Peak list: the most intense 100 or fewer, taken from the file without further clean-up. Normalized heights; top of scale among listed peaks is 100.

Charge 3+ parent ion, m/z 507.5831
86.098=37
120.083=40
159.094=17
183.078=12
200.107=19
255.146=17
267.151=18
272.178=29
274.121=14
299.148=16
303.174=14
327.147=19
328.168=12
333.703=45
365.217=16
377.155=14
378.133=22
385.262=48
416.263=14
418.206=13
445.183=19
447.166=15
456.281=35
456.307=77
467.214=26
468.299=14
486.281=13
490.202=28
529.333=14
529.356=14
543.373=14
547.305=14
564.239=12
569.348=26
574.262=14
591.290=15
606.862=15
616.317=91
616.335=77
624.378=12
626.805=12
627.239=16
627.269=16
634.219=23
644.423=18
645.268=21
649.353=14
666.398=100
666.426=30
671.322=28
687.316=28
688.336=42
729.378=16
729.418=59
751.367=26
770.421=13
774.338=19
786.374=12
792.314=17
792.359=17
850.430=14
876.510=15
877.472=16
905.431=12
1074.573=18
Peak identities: 272.18 [y2 +PR], 385.26 [y3 +L], 616.32 [y5 +C(+57.02)A], 729.42 [y6 +L], 1074.57 [y9 +PTF], 200.11 [b2 +AQ], 447.17 [b4 +SC(+57.02)], 645.27 [b6 +PT], 905.43 [b8 +FL], 255.15 [y2-NH3], 183.08 [b2-NH3], 627.27 [b6-H2O], 774.34 [b7-H2O], 86.10 [L/I immonium], 120.08 [F immonium]
Interpretation: AQSC(+57.02)PTFLC(+57.02)ALPR (probable, 90%)
Modifications: carbamidomethylation on C4 and carbamidomethylation on C9
Monoisotopic mass: 1519.7276 Da
Mass error: -0.1 ppm
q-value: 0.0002
Species: Homo sapiens
Precursor neutral mass: 1519.727 Da

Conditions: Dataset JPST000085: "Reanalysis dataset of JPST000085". Sample from Homo sapiens. Sample details: strain: 585A1 induced pluripotent stem cell line; material: cells. Proteins were proteolysed with trypsin. Run on TripleTOF 5600.